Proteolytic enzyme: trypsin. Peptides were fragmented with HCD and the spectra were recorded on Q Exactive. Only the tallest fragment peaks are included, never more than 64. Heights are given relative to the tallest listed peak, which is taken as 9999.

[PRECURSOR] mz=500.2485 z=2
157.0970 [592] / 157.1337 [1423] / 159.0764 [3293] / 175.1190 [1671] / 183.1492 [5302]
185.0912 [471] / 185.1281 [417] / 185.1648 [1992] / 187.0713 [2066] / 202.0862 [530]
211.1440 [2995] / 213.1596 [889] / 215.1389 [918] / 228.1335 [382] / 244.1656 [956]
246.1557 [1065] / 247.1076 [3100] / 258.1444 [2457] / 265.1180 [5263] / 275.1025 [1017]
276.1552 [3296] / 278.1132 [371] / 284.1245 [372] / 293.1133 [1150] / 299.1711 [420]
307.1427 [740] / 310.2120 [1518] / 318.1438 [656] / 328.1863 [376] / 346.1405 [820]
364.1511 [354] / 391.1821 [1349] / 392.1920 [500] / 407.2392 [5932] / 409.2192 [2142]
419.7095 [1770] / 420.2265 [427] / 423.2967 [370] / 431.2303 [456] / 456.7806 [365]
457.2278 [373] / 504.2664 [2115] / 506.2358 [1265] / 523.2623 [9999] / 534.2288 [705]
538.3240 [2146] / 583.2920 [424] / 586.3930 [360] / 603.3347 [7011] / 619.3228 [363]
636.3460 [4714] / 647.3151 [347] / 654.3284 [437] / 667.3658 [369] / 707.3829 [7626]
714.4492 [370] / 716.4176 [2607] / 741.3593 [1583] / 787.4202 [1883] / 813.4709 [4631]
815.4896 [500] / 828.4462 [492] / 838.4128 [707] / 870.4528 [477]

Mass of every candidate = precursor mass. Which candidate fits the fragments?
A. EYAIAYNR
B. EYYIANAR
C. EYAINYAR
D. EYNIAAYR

The answer is C. b and y ions matched to peaks: 7 for A, 6 for B, 9 for C and 5 for D.

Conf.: 99%
Annotated peaks:
y1+ 175.12
y2+ 246.16
a2+ 265.12
b2-H2O+ 275.10
b2+ 293.11
int. AIN 299.17
b3-H2O+ 346.14
b3+ 364.15
y3-NH3+ 392.19
y3+ 409.22
y4-NH3+ 506.24
y4+ 523.26
y5-NH3+ 619.32
y5+ 636.35
y6+ 707.38
y7+ 870.45